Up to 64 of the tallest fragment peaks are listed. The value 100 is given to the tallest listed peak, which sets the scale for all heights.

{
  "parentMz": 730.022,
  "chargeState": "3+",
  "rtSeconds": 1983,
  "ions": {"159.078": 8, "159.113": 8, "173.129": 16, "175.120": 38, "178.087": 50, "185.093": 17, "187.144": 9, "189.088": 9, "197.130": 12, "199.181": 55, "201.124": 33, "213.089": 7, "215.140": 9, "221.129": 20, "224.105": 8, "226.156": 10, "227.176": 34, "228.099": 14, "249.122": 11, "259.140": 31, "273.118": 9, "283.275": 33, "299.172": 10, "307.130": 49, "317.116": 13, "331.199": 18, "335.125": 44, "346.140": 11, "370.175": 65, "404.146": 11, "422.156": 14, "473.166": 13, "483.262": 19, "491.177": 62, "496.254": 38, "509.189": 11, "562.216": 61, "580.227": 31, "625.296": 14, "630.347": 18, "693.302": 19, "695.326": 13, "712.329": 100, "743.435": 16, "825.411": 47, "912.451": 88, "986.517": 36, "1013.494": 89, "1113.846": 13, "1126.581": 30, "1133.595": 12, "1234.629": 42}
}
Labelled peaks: 159.078 (int(SA)), 173.129 (int(SL-CO)), 175.120 (y1), 178.087 (a1), 185.093 (int(PS)), 187.144 (int(LT-CO)), 189.088 (int(TS)), 197.130 (int(LT-H2O)), 201.124 (int(SL)), 215.140 (int(LT)), 273.118 (int(SGQ)), 299.172 (int(GQL)), 307.130 (a2), 317.116 (b2-H2O), 335.125 (b2), 370.175 (int(PSGQ)), 404.146 (b3-H2O), 422.156 (b3), 483.262 (int(PSGQL)), 491.177 (b4-H2O), 496.254 (y4), 509.189 (b4), 562.216 (b5-H2O), 580.227 (b5), 625.296 (y5), 712.329 (y6), 825.411 (y7), 912.451 (y8), 1013.494 (y9), 1126.581 (y10)
Peptide: [+42.0106]-YESSALPSGQLTSLSEYASR
Conf.: 90%
Not ruled out: -
Modified residues: acetylation on the N-terminus | Chemical formula: C94H146N24O36 | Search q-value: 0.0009 | Precursor neutral mass: 2187.044 Da | Order taken from the database: Y1-E2, L6-Q10, Y17-S19

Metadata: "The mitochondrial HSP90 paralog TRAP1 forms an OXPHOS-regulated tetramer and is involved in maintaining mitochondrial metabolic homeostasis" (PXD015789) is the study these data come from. The biological material was derived from Homo sapiens. The enzyme used for digestion was trypsin. Instrument: Q Exactive; fragmentation: HCD.